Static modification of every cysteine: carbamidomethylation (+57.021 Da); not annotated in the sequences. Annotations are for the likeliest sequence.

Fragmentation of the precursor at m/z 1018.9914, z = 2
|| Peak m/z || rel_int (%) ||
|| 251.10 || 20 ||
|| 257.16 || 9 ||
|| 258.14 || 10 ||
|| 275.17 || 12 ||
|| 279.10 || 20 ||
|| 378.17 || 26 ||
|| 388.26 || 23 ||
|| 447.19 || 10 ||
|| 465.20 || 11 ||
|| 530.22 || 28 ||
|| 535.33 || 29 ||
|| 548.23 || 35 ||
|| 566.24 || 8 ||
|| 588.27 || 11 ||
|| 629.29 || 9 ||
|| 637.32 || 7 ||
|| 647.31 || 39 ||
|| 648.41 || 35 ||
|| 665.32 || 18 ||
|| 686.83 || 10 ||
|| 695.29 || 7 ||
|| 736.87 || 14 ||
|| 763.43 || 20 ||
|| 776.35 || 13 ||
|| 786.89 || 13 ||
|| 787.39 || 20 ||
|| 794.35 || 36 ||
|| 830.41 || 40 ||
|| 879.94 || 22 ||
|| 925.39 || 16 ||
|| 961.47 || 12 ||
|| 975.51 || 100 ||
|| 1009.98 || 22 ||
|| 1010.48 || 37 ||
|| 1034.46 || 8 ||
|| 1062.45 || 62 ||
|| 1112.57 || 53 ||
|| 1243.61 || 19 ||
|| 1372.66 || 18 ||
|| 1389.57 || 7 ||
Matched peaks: 275.17 (y2 +QK) | 388.26 (y3 +I) | 535.33 (y4 +F) | 648.41 (y5 +I) | 763.43 (y6 +D) | 975.51 (y8 +PD) | 1112.57 (y9 +H) | 1243.61 (y10 +M) | 1372.66 (y11 +E) | 686.83 (y11²⁺) | 786.89 (y13²⁺ +TV) | 830.41 (y14²⁺ +S) | 879.94 (y15²⁺ +V) | 961.47 (y16²⁺ +Y) | 279.10 (b2 +DY) | 378.17 (b3 +V) | 465.20 (b4 +S) | 566.24 (b5 +T) | 665.32 (b6 +V) | 794.35 (b7 +E) | 925.39 (b8 +M) | 1062.45 (b9 +H) | 1389.57 (b12 +PDD) | 695.29 (b12²⁺) | 257.16 (y2-H2O) | 258.14 (y2-NH3) | 447.19 (b4-H2O) | 548.23 (b5-H2O) | 647.31 (b6-H2O) | 776.35 (b7-H2O) | 251.10 (a2) | 637.32 (a6) | 1034.46 (a9) | 1009.98 (prec-H2O²⁺) | 1010.48 (prec-NH3²⁺) | 588.27 (int. PDDIF) | 787.39 (y13²⁺ 13C)
First choice: DYVSTVEMHPDDIFIQK
Match probability: 0.99
PTMs: none
Calculated monoisotopic mass: 2035.9561 Da
Cleavages seen: 14 of 16
Observed mass: 2035.968 Da
Residues the ladder does not order: P10-D11, Q16-K17

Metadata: Derived from Adineta vaga. Recorded for this sample: material: whole animal soluble protein extract. Enzyme used for proteolysis: trypsin. The instrument was timsTOF Pro.